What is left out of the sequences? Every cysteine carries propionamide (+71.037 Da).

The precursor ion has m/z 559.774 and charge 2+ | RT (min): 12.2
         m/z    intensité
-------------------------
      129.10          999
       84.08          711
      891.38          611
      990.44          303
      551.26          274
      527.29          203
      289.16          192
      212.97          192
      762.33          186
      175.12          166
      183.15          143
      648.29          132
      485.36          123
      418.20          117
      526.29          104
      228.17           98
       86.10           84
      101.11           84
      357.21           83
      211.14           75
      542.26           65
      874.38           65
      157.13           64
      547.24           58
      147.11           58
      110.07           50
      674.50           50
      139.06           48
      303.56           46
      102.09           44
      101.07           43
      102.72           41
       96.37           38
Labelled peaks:
y1 175.12
y2 289.16
y3 418.20
y4 547.24
y5 648.29
y6 762.33
y7 891.38
y8 990.44
b2 228.17
b3 357.21
b2-NH3 211.14
a1 101.11
p-NH3^2 551.26
imm K-NH3 84.08
Candidate peptides:
* KVENTEENR | confident, 99%
Modified residues: none
Monoisotopic mass: 1117.5364 Da
Explained intensity: 56%
Backbone bonds with an ion: 8 of 8
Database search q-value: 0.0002
Protein match: Fructose-bisphosphate aldolase B (ALDOB, Q3T0S5)
Position in protein: 48-56
Protein's organism: Bos taurus
Neutral mass: 1117.533 Da
Order taken from the database: none

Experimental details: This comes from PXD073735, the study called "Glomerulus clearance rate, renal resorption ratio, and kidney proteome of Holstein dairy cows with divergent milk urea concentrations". Derived from Bos taurus. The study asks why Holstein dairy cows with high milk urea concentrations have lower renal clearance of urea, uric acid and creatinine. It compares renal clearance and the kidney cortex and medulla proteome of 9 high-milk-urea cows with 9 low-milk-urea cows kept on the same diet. Sample details: strain: German Holstein; material: kidney cortex and medulla; medium: total mixed ration, 15% crude protein. enzyme=trypsin. The instrument used was Q Exactive HF.